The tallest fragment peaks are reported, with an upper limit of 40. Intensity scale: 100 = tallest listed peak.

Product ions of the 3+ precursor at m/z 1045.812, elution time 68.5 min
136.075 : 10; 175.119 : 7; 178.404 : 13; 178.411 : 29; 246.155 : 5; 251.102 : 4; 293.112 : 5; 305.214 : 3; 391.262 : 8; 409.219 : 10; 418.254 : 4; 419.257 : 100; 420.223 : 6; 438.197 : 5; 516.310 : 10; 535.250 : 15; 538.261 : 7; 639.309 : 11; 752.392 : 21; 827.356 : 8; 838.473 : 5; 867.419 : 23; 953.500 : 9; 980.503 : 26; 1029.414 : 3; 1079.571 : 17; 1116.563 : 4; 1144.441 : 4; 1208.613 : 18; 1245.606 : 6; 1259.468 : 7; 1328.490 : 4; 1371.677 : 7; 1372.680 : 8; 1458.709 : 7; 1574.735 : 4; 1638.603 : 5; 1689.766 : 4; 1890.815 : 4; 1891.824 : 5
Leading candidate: (tmtpro)-NPPPQDYESDDDSYEVLDLTEYAR
How sure: 99%
Molecular formula: C130[13C]7H200N30[15N]2O52
Calculated mass: 3134.4165 Da
Matched intensity: 81%
Bond coverage: 18 of 23
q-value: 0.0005
From protein: FUN14 domain-containing protein 1 (FUNDC1, Q8IVP5)
Location: 5-28
Order not shown by the fragments: P3-Q5, S9-D12
Peak annotations: immonium Y 136.075; y_1 175.119; y_2 246.155; int(SY) 251.102; int(YE) 293.112; tag ion 305.214; a_1 391.262; y_3 409.219; b_1 419.257; int(PPPQ) 420.223; int(PPQD) 438.197; b_2 516.310; int(PPPQD) 535.250; y_4 538.261; y_5 639.309; y_6 752.392; b_5 838.473; y_7 867.419; b_6 953.500; y_8 980.503; y_9 1079.571; b_7 1116.563; y_10 1208.613; b_8 1245.606; y_11 1371.677; y_11 isotope 1372.680; y_12 1458.709; y_16 1890.815; y_16 isotope 1891.824

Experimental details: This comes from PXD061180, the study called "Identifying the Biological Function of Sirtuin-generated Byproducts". Sample species: Homo sapiens. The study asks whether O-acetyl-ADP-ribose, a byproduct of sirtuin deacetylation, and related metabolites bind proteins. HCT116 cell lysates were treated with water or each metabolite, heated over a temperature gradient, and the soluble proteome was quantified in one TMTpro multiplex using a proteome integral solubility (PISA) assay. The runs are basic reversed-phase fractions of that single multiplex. Recorded for this sample: strain: HCT116; material: cell lysate; extract: soluble fraction after 48-58 °C heat gradient; multiplexed treatments: water control, O-acetyl-ADP-ribose, ADP-ribose, nicotinamide, NAD, AMP (1 mM each). Digestion: trypsin. Recorded with HCD fragmentation (instrument: Orbitrap Fusion Lumos).